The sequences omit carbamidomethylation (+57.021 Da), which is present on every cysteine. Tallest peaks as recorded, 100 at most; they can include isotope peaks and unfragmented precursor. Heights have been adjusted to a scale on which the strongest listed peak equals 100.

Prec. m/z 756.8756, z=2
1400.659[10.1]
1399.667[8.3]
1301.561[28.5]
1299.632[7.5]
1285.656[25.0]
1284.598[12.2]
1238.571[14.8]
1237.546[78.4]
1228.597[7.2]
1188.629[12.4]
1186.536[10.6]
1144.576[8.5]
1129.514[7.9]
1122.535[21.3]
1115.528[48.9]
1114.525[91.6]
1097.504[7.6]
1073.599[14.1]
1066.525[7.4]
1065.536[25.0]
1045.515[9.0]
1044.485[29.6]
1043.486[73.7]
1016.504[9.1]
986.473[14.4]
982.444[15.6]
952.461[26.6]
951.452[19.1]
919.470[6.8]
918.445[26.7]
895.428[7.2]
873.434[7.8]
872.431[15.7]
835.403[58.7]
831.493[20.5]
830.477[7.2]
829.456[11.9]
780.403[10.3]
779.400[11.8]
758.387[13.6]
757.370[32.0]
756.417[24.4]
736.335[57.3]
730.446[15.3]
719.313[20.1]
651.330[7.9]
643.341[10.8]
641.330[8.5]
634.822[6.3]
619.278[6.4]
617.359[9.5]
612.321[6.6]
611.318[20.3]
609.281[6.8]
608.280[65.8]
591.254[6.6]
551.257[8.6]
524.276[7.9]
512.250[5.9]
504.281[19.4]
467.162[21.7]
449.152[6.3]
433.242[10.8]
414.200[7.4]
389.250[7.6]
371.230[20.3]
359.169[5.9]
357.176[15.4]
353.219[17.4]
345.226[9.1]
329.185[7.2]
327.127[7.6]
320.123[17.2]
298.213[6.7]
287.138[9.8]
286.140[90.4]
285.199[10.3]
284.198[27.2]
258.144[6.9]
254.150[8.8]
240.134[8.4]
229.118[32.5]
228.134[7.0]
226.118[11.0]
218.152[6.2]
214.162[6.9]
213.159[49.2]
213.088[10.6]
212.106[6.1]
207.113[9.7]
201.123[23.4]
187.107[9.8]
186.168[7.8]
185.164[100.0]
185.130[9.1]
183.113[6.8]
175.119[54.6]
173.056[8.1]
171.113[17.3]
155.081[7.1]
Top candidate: IDGIAGNNFSSYVR (99%)
Chemical formula: C66H101N19O22
Calculated monoisotopic mass: 1511.7369 Da
Precursor mass error: -0.1 ppm
Bonds covered: 10 of 13
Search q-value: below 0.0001
From protein: DUF1852 domain-containing protein (Rmet_5074, Q1LD41)
Taxon: Cupriavidus metallidurans
Stretches of unproven order: N8-F9, S11-V13
Annotated peaks:
175.12  y1+
201.12  a2+
229.12  b2+
258.14  a3+
286.14  b3+
357.18  int. DGIA
524.28  y4+
611.32  y5+
612.32  y5+ isotope
641.33  b7+
872.43  y7+
873.43  y7+ isotope
986.47  y8+
1043.49  y9+
1044.49  y9+ isotope
1097.50  y10-NH3+
1114.53  y10+
1115.53  y10+ isotope
1399.67  y13+
1400.66  y13+ isotope
Further peaks fit a co-eluting peptide: VEPDNQTLIDTLR, charge 2, m/z 757.40; its peaks: y3+ 389.25, y4+ 504.28, y5+ 617.36, y6+ 730.45, y7+ 831.49, y9+ 1073.60, y10+ 1188.63

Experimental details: The analysed material came from Cupriavidus metallidurans CH34. Peptides were generated by digestion with trypsin. The peptide ions were fragmented by HCD; the mass spectrometer was Orbitrap Exploris 480.